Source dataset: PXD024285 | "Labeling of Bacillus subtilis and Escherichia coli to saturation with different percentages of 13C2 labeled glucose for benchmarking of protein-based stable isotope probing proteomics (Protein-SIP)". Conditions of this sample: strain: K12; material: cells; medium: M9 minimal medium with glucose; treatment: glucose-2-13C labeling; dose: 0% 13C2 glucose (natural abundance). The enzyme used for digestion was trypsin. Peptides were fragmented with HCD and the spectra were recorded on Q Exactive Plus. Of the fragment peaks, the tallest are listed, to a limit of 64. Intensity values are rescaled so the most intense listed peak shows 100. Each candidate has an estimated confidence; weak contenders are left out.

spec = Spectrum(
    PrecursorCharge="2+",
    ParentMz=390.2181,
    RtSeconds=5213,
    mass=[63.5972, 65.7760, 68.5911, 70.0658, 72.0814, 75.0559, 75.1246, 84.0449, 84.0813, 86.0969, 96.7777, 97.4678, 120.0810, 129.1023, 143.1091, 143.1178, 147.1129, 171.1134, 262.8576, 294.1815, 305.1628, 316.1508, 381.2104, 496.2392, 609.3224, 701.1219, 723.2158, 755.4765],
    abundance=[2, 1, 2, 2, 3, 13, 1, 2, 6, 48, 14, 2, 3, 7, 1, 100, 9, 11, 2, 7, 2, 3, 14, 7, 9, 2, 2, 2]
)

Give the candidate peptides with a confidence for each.
* GILDSFK 99%

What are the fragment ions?
147.1129 (y1), 294.1815 (y2), 381.2104 (y3), 496.2392 (y4), 609.3224 (y5), 305.1628 (y5++), 171.1134 (b2), 129.1023 (y1-H2O), 143.1178 (a2), 316.1508 (internal LDS), 84.0813 (immonium K-NH3), 86.0969 (immonium L/I), 120.0810 (immonium F)

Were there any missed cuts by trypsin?
None.

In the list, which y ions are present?
y1, y2, y3, y4 and y5.

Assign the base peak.
For m/z 143.1178, the assignment is a2: the first 2 residues (GI), charge 1+, minus CO.

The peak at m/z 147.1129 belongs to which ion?
The annotation at m/z 147.1129 is y1, which stands for the last residue (K), charge 1+.